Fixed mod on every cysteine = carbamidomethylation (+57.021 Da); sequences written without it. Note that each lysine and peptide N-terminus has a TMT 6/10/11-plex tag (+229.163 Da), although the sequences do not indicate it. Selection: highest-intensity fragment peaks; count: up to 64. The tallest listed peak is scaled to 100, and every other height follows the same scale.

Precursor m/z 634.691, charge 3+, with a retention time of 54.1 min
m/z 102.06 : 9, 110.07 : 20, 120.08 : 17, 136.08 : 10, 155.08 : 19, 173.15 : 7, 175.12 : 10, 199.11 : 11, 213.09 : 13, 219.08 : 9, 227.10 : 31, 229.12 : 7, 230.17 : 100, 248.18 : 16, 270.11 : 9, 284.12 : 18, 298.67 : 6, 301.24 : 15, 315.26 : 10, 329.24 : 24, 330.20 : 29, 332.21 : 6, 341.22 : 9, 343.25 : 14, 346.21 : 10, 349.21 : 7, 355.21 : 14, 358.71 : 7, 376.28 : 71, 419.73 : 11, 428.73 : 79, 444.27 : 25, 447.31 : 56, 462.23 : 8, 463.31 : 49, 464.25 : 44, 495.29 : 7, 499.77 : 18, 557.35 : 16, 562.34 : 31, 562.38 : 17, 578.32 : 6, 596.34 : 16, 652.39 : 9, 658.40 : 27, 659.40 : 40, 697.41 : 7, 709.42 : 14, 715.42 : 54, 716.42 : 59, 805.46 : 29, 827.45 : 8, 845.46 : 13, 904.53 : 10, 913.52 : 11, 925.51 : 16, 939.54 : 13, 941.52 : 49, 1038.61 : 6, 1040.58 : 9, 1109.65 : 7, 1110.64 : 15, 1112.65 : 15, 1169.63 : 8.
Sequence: HGATIM(+15.99)AAVGDAVSK [0.99]
Mods: oxidation on M6; Calculated mass: 1901.0446 Da; Backbone bonds with an ion: 10 of 14; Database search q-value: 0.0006; Protein match: Hemoglobin subunit alpha-B (LOC109201896, A0A669CYL7); Residues whose order the peaks leave open: H1-A3, G10-A12
Fragment annotation: 110.07 imm(H); 230.17 whole tag; 298.67 b4^2; 346.21 b5-H2O^2; 355.21 b5^2; 376.28 y1; 419.73 b6-H2O^2; 428.73 b6^2; 463.31 y2; 464.25 b7^2; 495.29 b3; 499.77 b8^2; 562.38 y3; 578.32 b4-H2O; 596.34 b4; 709.42 b5; 805.46 y6; 904.53 y7

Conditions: Source species: Oreochromis niloticus niloticus. Nile tilapia were infected with a virulent Streptococcus agalactiae strain (HN016) or its attenuated passage-derived strain (YM001), alongside uninfected controls, to study how the pathogen causes acute meningitis. Host tissues were analysed by TMT-labelled quantitative proteomics with high-pH peptide fractionation. Tissue lysis in urea/SDS, reduction, alkylation, trypsin digestion, TMT labelling, pooling, high-pH reversed-phase fractionation, then nanoLC C18 with Q Exactive MS/MS (m/z 350-1300). The sample: fraction: 5. The proteins were cleaved with trypsin. The peptide ions were fragmented by HCD; the mass spectrometer was Q Exactive.